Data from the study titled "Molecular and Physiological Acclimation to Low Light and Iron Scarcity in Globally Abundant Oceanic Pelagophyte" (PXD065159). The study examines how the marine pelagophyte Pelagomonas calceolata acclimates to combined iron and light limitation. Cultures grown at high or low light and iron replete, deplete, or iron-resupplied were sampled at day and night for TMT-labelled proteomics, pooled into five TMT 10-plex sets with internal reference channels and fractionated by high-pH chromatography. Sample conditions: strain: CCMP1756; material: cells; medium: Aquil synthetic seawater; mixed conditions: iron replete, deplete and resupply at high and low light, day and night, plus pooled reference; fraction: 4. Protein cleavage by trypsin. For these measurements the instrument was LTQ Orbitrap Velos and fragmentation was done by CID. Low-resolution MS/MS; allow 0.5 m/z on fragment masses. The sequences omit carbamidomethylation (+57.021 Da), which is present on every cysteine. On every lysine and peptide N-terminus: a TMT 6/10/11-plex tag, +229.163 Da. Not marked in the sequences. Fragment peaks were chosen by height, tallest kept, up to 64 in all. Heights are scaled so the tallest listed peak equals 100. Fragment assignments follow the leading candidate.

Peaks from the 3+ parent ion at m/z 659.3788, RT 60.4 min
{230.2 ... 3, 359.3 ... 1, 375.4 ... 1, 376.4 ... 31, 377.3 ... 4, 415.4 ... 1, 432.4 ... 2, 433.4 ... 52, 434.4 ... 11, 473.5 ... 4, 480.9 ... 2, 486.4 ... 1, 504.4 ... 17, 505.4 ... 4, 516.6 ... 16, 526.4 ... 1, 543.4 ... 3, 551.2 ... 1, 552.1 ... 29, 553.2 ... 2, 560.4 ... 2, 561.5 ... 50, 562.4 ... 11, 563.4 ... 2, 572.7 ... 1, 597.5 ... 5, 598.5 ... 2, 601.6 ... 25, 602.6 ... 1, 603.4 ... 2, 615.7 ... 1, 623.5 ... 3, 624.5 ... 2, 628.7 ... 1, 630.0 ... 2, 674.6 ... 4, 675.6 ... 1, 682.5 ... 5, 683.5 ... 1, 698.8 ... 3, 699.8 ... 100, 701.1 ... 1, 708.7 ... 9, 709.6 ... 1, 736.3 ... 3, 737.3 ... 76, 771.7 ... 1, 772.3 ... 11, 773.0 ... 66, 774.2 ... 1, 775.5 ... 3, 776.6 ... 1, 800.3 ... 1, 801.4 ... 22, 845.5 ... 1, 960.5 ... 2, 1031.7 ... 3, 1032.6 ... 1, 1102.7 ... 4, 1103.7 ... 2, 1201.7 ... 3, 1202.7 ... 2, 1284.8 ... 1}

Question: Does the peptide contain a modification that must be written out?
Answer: The answer is no.

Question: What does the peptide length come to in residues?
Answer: 17 residues.

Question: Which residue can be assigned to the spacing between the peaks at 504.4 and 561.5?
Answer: The gap is 57.1, which matches glycine (G), residue mass 57.0.

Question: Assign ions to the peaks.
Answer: 376.4 y1 +K, 433.4 y2 +G, 504.4 y3 +A, 561.5 y4 +G, 674.6 y5 +L, 775.5 y6 +T, 473.5 y8^2 +AV, 682.5 b6, 960.5 b8 +YD, 1031.7 b9 +A, 516.6 b9^2, 1102.7 b10 +A, 552.1 b10^2, 1201.7 b11 +V, 601.6 b11^2, 708.7 b13^2 +TL, 737.3 b14^2 +G, 772.3 b15^2 +A, 699.8 b13-18^2, 377.3 y1 M+1, 434.4 y2 M+1, 505.4 y3 M+1, 562.4 y4 M+1, 675.6 y5 M+1, 683.5 b6 M+1, 776.6 y6 M+1, 1032.6 b9 M+1, 1103.7 b10 M+1, 1202.7 b11 M+1

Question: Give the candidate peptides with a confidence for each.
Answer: AGPAGVYDAAVTLGAGK (confident, 99%)

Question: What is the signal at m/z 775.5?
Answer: The ion y6 accounts for m/z 775.5: the last 6 residues (TLGAGK), charge 1+.

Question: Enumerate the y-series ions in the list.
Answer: y1, y2, y3, y4, y5, y6 and y8.